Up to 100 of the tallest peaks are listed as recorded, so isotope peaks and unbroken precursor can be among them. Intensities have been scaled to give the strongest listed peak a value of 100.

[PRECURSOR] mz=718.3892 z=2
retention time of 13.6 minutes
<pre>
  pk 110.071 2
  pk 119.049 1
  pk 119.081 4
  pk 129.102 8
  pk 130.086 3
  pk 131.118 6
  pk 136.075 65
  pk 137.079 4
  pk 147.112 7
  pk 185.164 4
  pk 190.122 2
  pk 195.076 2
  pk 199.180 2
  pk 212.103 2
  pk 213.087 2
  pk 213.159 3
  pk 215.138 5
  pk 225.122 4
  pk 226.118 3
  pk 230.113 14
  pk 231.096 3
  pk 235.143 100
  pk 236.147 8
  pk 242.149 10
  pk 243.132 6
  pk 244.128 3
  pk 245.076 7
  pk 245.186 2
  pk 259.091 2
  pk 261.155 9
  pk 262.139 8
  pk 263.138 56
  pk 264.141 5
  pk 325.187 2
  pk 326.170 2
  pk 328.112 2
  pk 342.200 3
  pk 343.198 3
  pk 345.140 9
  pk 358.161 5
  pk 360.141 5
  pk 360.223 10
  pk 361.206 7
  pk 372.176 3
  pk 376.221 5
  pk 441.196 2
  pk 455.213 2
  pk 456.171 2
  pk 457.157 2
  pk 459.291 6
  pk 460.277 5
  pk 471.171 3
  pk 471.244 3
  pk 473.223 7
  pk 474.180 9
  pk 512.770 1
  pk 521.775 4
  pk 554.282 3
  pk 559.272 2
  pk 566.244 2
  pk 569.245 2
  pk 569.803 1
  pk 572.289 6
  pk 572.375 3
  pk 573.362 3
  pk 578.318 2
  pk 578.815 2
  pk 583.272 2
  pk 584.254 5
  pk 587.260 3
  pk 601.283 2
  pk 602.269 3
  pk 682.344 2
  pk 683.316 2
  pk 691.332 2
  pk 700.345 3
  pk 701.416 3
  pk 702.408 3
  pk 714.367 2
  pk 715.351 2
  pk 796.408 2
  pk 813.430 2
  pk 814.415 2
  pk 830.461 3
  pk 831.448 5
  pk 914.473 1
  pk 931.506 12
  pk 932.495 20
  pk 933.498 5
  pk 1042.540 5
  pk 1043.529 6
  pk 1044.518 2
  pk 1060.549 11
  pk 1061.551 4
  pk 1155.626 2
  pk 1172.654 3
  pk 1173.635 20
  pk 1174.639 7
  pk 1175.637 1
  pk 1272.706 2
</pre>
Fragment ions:
mz,ion
129.102,y1-H2O
130.086,y1-NH3
136.075,immonium Y
137.079,immonium Y iso1
147.112,y1
185.164,int VL-CO
212.103,int QT-H2O
213.087,int TE-H2O
213.159,int VL
215.138,int EL-CO
225.122,int EL-H2O
230.113,int QT
231.096,int TE
235.143,a2
236.147,a2 iso1
242.149,int LQ
243.132,int EL
244.128,y2-H2O
259.091,int EE
262.139,y2
263.138,b2
264.141,b2 iso1
342.200,int ELV
343.198,y6-NH3(2+)
360.141,int TEE
361.206,y3
372.176,int EEL
376.221,b3
460.277,y4
471.244,int EELV
473.223,int TEEL
521.775,y9-H2O(2+)
573.362,y5
578.318,y10-H2O(2+)
578.815,y10-H2O(2+) iso1
702.408,y6
813.430,y7-H2O
814.415,y7-NH3
831.448,y7
914.473,y8-H2O
932.495,y8
933.498,y8 iso1
1042.540,y9-H2O
1043.529,y9-NH3
1060.549,y9
1061.551,y9 iso1
1155.626,y10-H2O
1173.635,y10
1174.639,y10 iso1
1175.637,y10 iso2
1272.706,y11
Putative IDs:
  YVLQTEELVVN(+0.98)K (firm)
Mods: deamidation on N11
Error: +2.3 ppm
Explained intensity: 74%
Observed mass: 1434.764 Da
Order not fixed by the main ion series: none

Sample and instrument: The sample was taken from Homo sapiens. How were the ions fragmented? By HCD.